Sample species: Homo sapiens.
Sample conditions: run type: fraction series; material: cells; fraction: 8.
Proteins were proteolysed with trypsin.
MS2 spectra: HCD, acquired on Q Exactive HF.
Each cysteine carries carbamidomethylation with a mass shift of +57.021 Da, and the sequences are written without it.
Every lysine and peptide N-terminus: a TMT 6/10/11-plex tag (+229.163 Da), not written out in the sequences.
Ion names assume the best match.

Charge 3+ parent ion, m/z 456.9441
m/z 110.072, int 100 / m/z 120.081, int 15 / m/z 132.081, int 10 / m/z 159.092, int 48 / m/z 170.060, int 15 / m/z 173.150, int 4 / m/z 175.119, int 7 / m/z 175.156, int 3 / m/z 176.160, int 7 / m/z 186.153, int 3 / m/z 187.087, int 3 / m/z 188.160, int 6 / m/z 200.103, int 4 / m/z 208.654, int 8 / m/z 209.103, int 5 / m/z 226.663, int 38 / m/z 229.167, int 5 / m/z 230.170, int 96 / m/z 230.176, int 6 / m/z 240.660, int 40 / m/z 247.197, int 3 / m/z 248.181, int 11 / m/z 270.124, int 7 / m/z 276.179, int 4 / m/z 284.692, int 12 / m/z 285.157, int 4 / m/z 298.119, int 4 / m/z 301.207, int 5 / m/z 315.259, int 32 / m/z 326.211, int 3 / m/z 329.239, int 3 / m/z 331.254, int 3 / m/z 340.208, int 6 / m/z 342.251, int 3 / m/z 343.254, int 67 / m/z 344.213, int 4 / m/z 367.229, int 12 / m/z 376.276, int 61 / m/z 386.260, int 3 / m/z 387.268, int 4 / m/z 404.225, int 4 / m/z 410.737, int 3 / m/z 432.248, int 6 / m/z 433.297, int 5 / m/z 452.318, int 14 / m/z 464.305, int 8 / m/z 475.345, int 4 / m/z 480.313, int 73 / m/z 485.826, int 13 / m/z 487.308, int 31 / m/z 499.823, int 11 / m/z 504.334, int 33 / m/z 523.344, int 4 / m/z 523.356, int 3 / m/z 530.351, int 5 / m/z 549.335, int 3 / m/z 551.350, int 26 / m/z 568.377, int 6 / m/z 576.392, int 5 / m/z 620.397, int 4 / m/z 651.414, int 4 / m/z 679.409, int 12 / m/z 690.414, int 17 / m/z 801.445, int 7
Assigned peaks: y1 (376.276) | y2 (504.334) | y3 (690.414) | b1 (343.254) | b2 (480.313) | b2(2+) (240.660) | b3 (551.350) | b3(2+) (276.179) | b4 (679.409) | b4(2+) (340.208) | y2-17 (487.308) | y4-17 (801.445) | a1 (315.259) | a2 (452.318) | a3 (523.356) | a4 (651.414) | internal AQ (200.103) | internal HA (209.103) | imm(H) (110.072) | imm(W) (159.092) | intact tag (230.170)
Assignment: IHAQWQK
Match probability: 0.99
Formula: C58[13C]8H103N15[15N]2O14 | Calculated monoisotopic mass: 1367.8079 Da | Precursor error: +1.8 ppm | Share of listed intensity explained: 70% | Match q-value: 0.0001 | Protein: Hydroxymethylglutaryl-CoA synthase, cytoplasmic (HMGCS1, Q01581) | Residues: 240-246 | Measured neutral mass: 1367.810 Da